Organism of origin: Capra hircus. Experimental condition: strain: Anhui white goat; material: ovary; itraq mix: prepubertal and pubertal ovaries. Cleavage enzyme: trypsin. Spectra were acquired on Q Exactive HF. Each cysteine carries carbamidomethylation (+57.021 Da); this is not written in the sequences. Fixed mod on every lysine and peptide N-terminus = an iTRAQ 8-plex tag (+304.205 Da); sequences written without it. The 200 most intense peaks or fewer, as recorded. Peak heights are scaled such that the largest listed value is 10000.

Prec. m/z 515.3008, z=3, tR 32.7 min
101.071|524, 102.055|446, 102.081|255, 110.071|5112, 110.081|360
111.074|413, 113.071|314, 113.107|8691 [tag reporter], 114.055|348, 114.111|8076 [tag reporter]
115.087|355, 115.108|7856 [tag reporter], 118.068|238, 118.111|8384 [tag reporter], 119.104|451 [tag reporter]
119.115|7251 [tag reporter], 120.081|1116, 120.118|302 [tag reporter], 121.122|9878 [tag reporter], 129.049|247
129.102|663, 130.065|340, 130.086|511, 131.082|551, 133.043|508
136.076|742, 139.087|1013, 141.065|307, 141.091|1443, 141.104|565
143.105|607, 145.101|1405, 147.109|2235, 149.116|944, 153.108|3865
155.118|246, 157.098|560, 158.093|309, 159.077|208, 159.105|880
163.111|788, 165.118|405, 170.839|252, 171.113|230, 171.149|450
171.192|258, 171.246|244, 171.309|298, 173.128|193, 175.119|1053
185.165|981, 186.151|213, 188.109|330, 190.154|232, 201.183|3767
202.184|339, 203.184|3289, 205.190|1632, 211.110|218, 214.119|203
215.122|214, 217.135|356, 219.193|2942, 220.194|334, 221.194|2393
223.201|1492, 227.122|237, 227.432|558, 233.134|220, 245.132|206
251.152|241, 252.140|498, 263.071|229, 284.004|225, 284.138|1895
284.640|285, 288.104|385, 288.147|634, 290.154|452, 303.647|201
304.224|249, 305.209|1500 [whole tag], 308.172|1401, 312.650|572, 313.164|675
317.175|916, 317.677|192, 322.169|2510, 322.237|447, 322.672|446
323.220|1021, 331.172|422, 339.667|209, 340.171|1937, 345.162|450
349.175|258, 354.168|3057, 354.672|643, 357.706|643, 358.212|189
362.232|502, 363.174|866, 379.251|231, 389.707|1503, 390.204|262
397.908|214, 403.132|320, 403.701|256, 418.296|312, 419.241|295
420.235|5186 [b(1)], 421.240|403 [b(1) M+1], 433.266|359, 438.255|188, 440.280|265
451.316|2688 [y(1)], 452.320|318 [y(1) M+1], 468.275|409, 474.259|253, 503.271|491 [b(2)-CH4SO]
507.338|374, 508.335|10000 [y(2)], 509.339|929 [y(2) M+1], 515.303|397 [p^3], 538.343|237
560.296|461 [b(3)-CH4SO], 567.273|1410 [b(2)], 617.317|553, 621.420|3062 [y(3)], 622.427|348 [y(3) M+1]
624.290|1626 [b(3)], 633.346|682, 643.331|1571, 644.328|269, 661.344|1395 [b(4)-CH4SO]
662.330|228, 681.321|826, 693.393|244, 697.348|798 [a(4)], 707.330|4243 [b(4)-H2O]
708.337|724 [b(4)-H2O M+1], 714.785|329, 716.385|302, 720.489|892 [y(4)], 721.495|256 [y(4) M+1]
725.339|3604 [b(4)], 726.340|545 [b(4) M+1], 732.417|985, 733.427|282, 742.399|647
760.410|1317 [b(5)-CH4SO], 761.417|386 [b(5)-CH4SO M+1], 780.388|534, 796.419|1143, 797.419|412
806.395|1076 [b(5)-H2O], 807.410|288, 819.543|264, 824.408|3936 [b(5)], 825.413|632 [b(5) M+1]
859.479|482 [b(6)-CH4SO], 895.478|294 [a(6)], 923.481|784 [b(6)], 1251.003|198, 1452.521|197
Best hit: DM(+15.99)GTVVLGK
Estimated probability: 0.99
Other possibilities: none found
Modifications: oxidation on M2 | Molecular formula: C53[13C]14H118N16[15N]2O20S | Mass error: -6.2 ppm | Matched intensity: 53% | Cleavages seen: 8 of 8 | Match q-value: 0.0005 | Measured neutral mass: 1542.881 Da | Order not shown by the fragments: none